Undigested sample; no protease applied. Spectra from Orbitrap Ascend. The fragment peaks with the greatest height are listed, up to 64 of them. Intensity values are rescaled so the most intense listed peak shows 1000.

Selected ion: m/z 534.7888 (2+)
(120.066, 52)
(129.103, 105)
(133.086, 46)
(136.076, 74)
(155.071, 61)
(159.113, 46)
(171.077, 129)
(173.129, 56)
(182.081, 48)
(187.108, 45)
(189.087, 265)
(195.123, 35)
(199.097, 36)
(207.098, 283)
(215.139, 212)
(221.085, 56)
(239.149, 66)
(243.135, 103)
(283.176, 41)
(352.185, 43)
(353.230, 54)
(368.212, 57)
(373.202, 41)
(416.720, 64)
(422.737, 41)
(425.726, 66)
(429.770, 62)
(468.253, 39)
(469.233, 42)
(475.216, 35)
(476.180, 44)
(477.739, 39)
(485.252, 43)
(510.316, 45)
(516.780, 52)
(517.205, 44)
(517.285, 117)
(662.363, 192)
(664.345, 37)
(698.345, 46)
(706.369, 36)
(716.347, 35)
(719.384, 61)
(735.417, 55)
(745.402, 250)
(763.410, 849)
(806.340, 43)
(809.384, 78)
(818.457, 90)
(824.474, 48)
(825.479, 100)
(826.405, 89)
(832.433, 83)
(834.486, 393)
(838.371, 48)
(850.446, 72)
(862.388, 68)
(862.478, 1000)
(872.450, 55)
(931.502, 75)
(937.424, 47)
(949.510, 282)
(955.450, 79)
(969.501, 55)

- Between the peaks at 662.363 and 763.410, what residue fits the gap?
  For a gap of 101.047, the match is threonine (T), with residue mass 101.048.

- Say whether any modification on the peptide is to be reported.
  Nope.

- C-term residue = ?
  That is threonine (T).

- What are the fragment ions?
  {"120.066": "y1 +T", "207.098": "y2 +S", "716.347": "y7", "872.450": "y8 +R", "969.501": "y9 +P", "485.252": "y9²⁺", "353.230": "b3 +VPR", "662.363": "b6 +PPD", "763.410": "b7 +T", "862.478": "b8 +V", "949.510": "b9 +S", "189.087": "y2-H2O", "745.402": "b7-H2O", "373.202": "b7-H2O²⁺", "422.737": "b8-H2O²⁺", "931.502": "b9-H2O", "735.417": "a7", "834.486": "a8", "159.113": "internal-VS-CO", "187.108": "internal-VS", "664.345": "internal-PRPPDT"}

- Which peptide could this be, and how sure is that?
    VPRPPDTVST - very high
Looks chimeric with: IEQNEHSVI, charge 2, m/z 534.77; its peaks: b2 243.135, y6 698.345, y7 826.405, b7 838.371, y8 955.450